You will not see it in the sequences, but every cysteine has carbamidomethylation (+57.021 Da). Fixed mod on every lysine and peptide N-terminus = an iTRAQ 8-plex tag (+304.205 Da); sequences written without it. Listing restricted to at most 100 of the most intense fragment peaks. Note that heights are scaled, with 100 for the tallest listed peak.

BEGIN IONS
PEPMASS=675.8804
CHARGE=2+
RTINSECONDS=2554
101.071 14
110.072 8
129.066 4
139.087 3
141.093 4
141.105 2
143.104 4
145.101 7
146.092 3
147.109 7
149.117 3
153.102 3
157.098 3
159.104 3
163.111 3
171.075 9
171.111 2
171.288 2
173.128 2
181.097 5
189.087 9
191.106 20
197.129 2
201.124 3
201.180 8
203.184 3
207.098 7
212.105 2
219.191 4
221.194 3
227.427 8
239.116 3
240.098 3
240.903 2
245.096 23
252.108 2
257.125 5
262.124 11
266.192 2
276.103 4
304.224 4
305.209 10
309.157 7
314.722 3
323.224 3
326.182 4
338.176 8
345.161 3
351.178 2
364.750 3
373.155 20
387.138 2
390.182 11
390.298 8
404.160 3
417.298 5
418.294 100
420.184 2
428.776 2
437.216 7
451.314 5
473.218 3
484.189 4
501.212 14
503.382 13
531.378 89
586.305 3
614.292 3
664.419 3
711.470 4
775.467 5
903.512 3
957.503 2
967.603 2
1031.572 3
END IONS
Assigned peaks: b1 = 418.294, b2 = 531.378, internal PM(ox) = 245.096, immonium Q = 101.071, internal PM(ox)QQ = 501.212, a2 = 503.382, whole tag = 305.209, y2-18 = 189.087, a1 = 390.298, y2 = 207.098, b4 = 775.467, internal QQ = 257.125, b4-64 = 711.470, internal PM(ox)QQI = 614.292, b5 = 903.512, b6 = 1031.572, internal M(ox)QQ = 404.160, internal IS = 201.124, internal IS-28 = 173.128
Best candidate: LIPM(ox)QQIST
Reliability: 0.99
Could also be: n/a
PTMs: oxidation on M4
Calculated monoisotopic mass: 1349.7531 Da
Precursor error: -5.1 ppm
Protein's organism: Capra hircus
Observed mass: 1349.746 Da

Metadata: The sample originates from Capra hircus. The protease here was trypsin. Instrument | Q Exactive HF.